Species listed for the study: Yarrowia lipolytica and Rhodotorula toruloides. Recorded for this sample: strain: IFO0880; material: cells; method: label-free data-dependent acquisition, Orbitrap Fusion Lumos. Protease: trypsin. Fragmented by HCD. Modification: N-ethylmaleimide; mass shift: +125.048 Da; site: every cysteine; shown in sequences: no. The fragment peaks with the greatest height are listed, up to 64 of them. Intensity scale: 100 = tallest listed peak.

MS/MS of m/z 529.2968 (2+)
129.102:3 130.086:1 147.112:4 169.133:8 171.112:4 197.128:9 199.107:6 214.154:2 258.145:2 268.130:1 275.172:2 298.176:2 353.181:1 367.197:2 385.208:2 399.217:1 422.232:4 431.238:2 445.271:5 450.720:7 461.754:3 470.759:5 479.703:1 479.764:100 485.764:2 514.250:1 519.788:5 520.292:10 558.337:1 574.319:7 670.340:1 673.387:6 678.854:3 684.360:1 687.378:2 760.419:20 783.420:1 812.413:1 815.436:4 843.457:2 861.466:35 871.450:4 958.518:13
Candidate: VPTSVEGIQK (very high)
Chemical formula: C46H80N12O16
Monoisotopic mass: 1056.5815 Da
Precursor error: -2.3 ppm
Explained intensity: 87%
Measured neutral mass: 1056.579 Da
Residues whose order the peaks leave open: none
Peak annotations: 129.102 is y1-H2O, 130.086 is y1-NH3, 147.112 is y1, 169.133 is a2, 171.112 is internal GI, 197.128 is b2, 199.107 is internal PT, 258.145 is y2-NH3, 275.172 is y2, 298.176 is b3, 367.197 is b4-H2O, 385.208 is b4, 422.232 is y8-H2O++, 431.238 is y8++, 445.271 is y4, 470.759 is y9-H2O++, 479.764 is y9++, 514.250 is internal PTSVE, 520.292 is parent-H2O++, 574.319 is y5, 670.340 is b7, 673.387 is y6, 760.419 is y7, 783.420 is b8, 843.457 is y8-H2O, 861.466 is y8, 958.518 is y9